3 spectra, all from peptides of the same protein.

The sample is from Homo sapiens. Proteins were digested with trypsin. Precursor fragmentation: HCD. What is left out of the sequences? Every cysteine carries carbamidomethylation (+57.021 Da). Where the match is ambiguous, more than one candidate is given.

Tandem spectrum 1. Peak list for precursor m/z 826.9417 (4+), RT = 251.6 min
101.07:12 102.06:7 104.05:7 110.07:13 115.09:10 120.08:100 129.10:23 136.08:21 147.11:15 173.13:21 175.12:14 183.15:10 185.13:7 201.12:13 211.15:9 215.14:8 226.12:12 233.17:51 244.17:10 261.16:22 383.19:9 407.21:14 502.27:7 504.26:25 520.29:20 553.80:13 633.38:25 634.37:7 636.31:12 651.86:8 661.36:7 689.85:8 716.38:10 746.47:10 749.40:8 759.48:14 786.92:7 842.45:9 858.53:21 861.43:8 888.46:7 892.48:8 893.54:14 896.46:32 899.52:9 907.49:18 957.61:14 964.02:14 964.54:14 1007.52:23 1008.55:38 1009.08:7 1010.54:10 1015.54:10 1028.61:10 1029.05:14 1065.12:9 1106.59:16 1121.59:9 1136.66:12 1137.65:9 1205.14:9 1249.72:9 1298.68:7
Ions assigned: 120.08 = immonium F; 233.17 = a2; 1008.55 = y8; 896.46 = b8; 633.38 = y5; 261.16 = b2; 136.08 = immonium Y; 520.29 = y4; 907.49 = y14(2+); 407.21 = y3; 893.54 = y7; 964.02 = y15(2+); 175.12 = y1; 110.07 = immonium H; 1136.66 = y9; 101.07 = immonium Q; 226.12 = internal PQ; 746.47 = y6; 1015.54 = y25(3+); 1205.14 = y19(2+); 1121.59 = b10; 842.45 = y13-NH3(2+); 1249.72 = y10; 215.14 = internal LT; 689.85 = b12(2+); 749.40 = b7-H2O; 185.13 = internal LA; 104.05 = immonium M; 786.92 = y12(2+); 102.06 = immonium E
Assignment: FLAQLHGEPQQELLQCYLKDFILLTMR
How sure: 99%

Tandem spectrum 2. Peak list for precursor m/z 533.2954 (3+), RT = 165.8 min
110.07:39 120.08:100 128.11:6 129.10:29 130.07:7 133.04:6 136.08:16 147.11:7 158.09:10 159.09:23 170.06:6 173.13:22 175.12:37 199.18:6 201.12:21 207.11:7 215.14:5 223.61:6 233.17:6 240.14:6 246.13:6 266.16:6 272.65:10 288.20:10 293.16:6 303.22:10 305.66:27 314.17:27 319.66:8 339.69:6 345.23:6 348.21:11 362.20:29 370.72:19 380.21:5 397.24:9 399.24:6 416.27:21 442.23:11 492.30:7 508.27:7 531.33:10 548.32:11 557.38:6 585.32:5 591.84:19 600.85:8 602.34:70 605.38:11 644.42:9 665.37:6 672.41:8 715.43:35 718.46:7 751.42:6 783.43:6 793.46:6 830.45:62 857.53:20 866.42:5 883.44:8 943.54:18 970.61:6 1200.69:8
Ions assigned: 120.08 = immonium F; 602.34 = y4; 830.45 = y6; 110.07 = immonium H; 175.12 = y1; 715.43 = y5; 159.09 = immonium W; 416.27 = y3; 943.54 = y7; 442.23 = b7(2+); 158.09 = y1-NH3; 288.20 = y2; 319.66 = b5-NH3(2+); 883.44 = b7; 508.27 = b4; 266.16 = b2; 399.24 = y3-NH3; 293.16 = y4-NH3(2+); 380.21 = b3; 866.42 = b7-NH3; 585.32 = y4-NH3
Assignment: HKNQFLDIWQLR
How sure: 99%

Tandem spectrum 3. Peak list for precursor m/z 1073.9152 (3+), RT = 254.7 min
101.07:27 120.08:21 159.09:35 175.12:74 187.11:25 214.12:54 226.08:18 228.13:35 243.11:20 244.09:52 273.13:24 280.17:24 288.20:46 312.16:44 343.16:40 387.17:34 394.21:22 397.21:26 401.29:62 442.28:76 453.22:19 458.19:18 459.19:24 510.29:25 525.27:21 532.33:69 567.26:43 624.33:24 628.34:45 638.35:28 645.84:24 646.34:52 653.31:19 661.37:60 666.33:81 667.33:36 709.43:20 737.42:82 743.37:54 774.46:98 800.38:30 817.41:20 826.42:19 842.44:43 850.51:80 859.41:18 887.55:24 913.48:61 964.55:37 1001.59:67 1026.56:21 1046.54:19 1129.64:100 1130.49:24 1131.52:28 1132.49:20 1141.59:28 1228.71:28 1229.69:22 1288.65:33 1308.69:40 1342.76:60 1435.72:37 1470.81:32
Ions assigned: 1129.64 = y9; 774.46 = y6; 737.42 = b7; 850.51 = b8; 175.12 = y1; 532.33 = y4; 1001.59 = y8; 401.29 = y3; 1342.76 = y11; 661.37 = y5; 214.12 = internal NV; 244.09 = internal QD; 288.20 = y2; 343.16 = internal QDV; 1308.69 = b12; 964.55 = b9; 228.13 = internal QV; 1470.81 = y12; 638.35 = b6; 1228.71 = y10; 101.07 = immonium Q; 397.21 = internal PGLE; 510.29 = b5; 459.19 = internal NTQD; 887.55 = y7; 525.27 = internal PGLEQ; 709.43 = a7; 243.11 = internal QN; 458.19 = internal DVQD
Assignment: LPGLEQVLNTQDVQDVQNVQNILEMLLR
How sure: 99%

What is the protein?
E3 ubiquitin-protein ligase RNF213 (RNF213, Q63HN8).